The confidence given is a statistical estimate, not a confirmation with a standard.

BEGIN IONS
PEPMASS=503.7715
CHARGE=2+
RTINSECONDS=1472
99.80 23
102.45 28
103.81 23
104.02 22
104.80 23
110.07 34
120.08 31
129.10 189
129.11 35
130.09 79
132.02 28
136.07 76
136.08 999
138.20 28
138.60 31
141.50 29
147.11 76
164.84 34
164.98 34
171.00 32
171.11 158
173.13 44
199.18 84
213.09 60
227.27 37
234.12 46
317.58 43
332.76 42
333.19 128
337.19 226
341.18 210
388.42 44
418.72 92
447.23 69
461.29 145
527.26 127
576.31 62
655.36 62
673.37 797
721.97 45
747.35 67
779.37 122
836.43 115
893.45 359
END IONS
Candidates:
#1 IGYPDKWK [0.99]
PTMs: none
Calculated mass: 1005.5284 Da
Precursor error: +0.1 ppm
Bonds covered: 7 of 7
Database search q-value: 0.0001
Source protein: PgPepO oligopeptidase peptidase family M13 (Fjoh_0959, A5FLC8)
Position in protein: 434-441
Organism: Flavobacterium johnsoniae
Precursor neutral mass: 1005.528 Da
Annotated peaks:
136.08 immonium Y
673.37 y5+
893.45 y7+
337.19 y5++
341.18 internal PDK
129.10 y1-H2O+
171.11 b2+
461.29 y3+
333.19 y2+
527.26 internal PDKW
836.43 y6+
418.72 y6++
130.09 y1-NH3+
147.11 y1+
447.23 y7++
576.31 y4+
655.36 y5-H2O+
213.09 internal PD

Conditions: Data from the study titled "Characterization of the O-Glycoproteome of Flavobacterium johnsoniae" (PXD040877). The sample comes from Flavobacterium johnsoniae UW101. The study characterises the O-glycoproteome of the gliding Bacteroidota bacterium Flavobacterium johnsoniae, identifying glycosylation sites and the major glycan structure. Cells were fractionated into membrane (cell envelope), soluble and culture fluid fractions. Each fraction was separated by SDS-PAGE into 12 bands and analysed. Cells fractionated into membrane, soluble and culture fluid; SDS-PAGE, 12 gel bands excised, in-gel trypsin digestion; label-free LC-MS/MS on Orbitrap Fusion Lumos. The sample: strain: UW101; extract: SDS-PAGE gel bands, trypsin digest. Enzyme: trypsin. Acquisition was done on Orbitrap Fusion Lumos.